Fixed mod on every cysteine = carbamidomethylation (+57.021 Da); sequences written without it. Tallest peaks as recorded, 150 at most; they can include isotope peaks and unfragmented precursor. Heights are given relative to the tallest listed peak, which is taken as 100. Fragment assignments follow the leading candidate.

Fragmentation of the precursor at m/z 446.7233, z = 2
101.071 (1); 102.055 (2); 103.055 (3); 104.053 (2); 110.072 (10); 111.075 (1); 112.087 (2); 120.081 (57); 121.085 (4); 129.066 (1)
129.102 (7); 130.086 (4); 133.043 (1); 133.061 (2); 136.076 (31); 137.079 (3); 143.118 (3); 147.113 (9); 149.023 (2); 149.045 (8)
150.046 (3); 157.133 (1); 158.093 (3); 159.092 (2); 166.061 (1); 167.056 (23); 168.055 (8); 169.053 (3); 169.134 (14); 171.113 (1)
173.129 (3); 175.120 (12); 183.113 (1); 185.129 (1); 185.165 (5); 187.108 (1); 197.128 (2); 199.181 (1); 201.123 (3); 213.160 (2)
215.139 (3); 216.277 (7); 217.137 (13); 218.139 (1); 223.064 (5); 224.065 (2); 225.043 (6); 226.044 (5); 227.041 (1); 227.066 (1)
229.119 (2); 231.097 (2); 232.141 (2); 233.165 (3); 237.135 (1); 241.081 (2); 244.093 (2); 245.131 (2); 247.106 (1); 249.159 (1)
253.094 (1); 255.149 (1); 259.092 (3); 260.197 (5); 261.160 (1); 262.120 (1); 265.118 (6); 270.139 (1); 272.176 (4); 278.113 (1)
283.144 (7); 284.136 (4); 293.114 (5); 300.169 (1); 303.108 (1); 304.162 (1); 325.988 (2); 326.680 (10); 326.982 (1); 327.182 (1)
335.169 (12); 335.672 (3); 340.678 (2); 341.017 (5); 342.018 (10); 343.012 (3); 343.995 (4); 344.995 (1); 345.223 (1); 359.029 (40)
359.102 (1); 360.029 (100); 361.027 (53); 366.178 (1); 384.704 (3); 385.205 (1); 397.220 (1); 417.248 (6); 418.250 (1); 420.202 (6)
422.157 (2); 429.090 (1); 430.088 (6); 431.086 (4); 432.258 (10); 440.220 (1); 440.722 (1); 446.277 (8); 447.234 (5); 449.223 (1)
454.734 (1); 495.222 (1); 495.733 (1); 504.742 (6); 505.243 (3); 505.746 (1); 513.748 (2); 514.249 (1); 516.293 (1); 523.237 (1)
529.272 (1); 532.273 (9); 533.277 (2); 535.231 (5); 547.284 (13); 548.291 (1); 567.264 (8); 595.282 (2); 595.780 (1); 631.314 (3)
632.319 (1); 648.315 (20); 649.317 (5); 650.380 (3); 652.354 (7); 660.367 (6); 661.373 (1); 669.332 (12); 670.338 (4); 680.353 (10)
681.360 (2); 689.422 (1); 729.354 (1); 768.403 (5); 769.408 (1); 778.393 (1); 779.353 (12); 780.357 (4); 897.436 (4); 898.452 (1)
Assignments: {"648.315": "y5", "217.137": "a2", "779.353": "y6", "175.120": "y1", "420.202": "y3", "535.231": "y4", "649.317": "y5 M+1", "780.357": "y6 M+1", "158.093": "y1-NH3", "245.131": "b2", "104.053": "M immonium", "112.087": "R-NH3 immonium", "218.139": "a2 M+1"}
Proposed peptide: IMLDNMR [90%]
Mods: none
Intensity explained: 10%
Bond coverage: 5 of 6
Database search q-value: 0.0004
Protein match: Secernin-3 (SCRN3, Q0VDG4)
Measured neutral mass: 891.432 Da
Residues whose order the peaks leave open: N5-M6
Apparently also in the isolation window: FYEEVHDLER (3+), giving y2 304.162, y3 417.248, y4 532.273, y5 669.332, y6 768.403

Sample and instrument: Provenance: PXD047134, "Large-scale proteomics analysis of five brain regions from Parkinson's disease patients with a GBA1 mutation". Taxon: Homo sapiens. The sample: material: brain tissue; clinical group: idiopathic Parkinson's disease. Protease used: trypsin. The fragmentation method was HCD, and the measurements were made on Q Exactive HF.